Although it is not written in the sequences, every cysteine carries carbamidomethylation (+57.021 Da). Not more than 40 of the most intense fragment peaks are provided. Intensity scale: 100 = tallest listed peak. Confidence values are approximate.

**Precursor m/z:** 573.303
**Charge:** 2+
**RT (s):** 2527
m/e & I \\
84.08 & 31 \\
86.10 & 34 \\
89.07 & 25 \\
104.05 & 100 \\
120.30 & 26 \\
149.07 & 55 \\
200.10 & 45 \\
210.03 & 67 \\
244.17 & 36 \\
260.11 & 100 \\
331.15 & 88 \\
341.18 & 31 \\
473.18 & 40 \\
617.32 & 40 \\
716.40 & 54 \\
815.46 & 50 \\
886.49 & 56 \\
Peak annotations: 84.08 imm. K-NH3, 104.05 imm. M, 200.10 int QA, 244.17 y2, 260.11 b2, 331.15 b3, 341.18 y3-NH3, 617.32 y6, 716.40 y7, 815.46 y8, 886.49 y9
Putative peptide: MQAVVGTTNPK (99%)
Chemical formula: C48H84N14O16S
Calculated monoisotopic mass: 1144.5910 Da
Explained intensity: 72%
Bonds covered: 5 of 10
Protein: Oxidoreductase, aldo/keto reductase family protein (SPD_0693, A0A0H2ZLY3)
Protein's organism: Streptococcus pneumoniae

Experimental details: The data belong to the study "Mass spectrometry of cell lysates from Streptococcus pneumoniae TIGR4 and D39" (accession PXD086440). Organisms in this study: Streptococcus pneumoniae TIGR4 and Streptococcus pneumoniae D39. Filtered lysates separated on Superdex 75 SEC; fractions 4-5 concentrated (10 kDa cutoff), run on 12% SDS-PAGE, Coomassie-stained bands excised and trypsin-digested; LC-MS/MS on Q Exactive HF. Sample details: strain: D39; genotype: wild type; material: cell lysate; extract: size-exclusion fractions 4-5, >10 kDa, SDS-PAGE band. The protease here was trypsin. Analysis was carried out on Q Exactive HF.